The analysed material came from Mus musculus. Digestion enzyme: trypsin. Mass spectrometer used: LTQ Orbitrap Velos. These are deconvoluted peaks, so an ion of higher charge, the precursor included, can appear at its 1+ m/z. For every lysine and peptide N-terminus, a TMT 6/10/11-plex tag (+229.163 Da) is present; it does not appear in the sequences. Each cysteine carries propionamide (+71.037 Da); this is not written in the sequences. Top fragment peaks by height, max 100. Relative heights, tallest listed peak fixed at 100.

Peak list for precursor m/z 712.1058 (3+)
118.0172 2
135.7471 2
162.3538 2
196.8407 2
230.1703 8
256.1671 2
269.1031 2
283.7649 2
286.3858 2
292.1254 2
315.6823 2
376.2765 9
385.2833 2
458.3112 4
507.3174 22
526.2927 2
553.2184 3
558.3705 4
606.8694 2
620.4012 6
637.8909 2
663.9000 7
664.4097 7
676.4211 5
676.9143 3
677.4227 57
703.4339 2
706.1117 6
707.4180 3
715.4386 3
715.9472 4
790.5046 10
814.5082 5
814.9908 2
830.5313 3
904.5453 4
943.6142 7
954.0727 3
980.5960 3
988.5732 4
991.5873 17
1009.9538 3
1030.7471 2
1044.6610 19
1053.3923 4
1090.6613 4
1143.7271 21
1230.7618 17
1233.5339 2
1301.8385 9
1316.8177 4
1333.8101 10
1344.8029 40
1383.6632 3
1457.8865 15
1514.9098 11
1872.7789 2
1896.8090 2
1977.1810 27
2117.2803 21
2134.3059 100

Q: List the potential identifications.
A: KGWLTVSNIGIMK
Probability correct: 0.99

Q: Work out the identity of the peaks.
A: 230.17 -> tag ion; 376.28 -> y1; 507.32 -> y2; 620.40 -> y3; 663.90 -> b8-H2O^2; 677.42 -> y4; 790.50 -> y5; 814.51 -> b11^2; 830.53 -> b3; 904.55 -> y6; 943.61 -> b4; 991.59 -> y7; 1044.66 -> b5; 1090.66 -> y8; 1143.73 -> b6; 1230.76 -> b7; 1316.82 -> a8; 1344.80 -> b8; 1457.89 -> b9; 1514.91 -> b10; 2134.31 -> prec

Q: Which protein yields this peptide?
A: Dynamin-3 (Dnm3, Q8BZ98), residues 519 to 531.

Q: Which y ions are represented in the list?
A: y1, y2, y3, y4, y5, y6, y7 and y8.